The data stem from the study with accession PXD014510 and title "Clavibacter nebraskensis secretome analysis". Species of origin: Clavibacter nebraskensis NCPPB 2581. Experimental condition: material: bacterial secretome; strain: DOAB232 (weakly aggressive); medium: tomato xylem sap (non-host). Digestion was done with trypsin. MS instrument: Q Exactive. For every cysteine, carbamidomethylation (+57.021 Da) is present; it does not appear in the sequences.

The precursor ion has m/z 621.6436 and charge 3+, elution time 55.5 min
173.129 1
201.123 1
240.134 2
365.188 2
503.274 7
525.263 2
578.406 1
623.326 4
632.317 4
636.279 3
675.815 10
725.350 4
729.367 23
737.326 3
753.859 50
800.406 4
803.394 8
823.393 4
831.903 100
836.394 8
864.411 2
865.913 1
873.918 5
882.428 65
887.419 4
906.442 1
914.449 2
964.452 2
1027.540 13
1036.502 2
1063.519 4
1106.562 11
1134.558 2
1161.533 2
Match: VTGVGVWDINAPEWAAR with a sodium ion in place of a proton (+21.982 Da); the site is not settled
Match probability: 0.90
Could also be: none found
Organism: Clavibacter nebraskensis | Precursor neutral mass: 1861.909 Da
Marked peaks:
503.274 y4
632.317 y5
729.367 y6
365.188 y6^2+
800.406 y7
914.449 y8
1027.540 y9
675.815 y11^2+
725.350 y12^2+
753.859 y13^2+
803.394 y14^2+
831.903 y15^2+
882.428 y16^2+
201.123 b2
836.394 b8
1063.519 b10
1134.558 b11
823.393 y15-17^2+
873.918 y16-17^2+
240.134 b3-18
173.129 a2
1106.562 a11